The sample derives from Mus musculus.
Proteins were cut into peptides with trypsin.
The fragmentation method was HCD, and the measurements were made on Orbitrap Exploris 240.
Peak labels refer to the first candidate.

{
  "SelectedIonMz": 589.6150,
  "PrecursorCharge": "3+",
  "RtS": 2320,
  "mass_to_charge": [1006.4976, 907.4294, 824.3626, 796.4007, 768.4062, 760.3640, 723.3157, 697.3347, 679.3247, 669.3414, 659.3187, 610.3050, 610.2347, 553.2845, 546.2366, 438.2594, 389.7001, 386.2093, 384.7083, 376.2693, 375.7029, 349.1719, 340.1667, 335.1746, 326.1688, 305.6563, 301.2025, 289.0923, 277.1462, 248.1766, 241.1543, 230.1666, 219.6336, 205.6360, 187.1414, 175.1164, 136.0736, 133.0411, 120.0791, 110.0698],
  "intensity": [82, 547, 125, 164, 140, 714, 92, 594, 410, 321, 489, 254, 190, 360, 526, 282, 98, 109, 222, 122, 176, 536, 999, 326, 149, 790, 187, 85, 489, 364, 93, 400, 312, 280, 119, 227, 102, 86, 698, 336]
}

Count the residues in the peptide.
13 residues.

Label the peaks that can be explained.
175.1164 [y1 +R], 610.2347 [y4 +C[Carbamidomethyl]QM[Oxidation]], 723.3157 [y5 +L], 824.3626 [y6 +T], 301.2025 [b1 +[TMT6plex]-A], 438.2594 [b2 +H], 219.6336 [b2^2], 553.2845 [b3 +D], 277.1462 [b3^2], 610.3050 [b4 +G], 305.6563 [b4^2], 697.3347 [b5 +S], 349.1719 [b5^2], 796.4007 [b6 +V], 659.3187 [b10^2], 386.2093 [y3-64], 546.2366 [y4-64], 760.3640 [y6-64], 907.4294 [y7-64], 1006.4976 [y8-64], 679.3247 [b5-18], 340.1667 [b5-18^2], 389.7001 [b6-18^2], 669.3414 [a5], 768.4062 [a6], 289.0923 [C[Carbamidomethyl]Q internal], 110.0698 [H immonium], 120.0791 [F immonium], 133.0411 [C(cam) immonium], 230.1666 [cleaved tag]

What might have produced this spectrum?
[TMT6plex]-AHDGSVFTLC[Carbamidomethyl]QM[Oxidation]R
P(correct): 99%